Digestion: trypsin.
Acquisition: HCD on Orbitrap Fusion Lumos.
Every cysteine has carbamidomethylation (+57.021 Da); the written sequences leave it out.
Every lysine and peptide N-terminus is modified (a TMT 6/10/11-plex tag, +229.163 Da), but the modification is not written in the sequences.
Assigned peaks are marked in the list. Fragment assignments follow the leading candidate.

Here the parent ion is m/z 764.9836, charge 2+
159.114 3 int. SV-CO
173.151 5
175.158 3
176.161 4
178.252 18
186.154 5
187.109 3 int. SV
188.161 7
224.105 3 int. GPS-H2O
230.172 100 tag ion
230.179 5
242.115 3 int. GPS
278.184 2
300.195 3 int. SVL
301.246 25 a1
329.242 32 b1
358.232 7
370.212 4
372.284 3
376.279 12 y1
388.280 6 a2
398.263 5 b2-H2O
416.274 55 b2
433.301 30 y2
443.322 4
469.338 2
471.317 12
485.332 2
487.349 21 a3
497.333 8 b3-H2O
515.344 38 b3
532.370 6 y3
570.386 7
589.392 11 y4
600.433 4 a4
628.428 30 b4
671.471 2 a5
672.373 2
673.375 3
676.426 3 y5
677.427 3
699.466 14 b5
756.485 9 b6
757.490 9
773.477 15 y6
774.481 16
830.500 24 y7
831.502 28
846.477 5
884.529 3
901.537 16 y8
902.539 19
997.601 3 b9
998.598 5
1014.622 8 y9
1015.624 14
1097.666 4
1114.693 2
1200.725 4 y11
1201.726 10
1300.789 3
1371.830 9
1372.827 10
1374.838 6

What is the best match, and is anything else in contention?
VSVLAGPSGVGK
Reliability: confident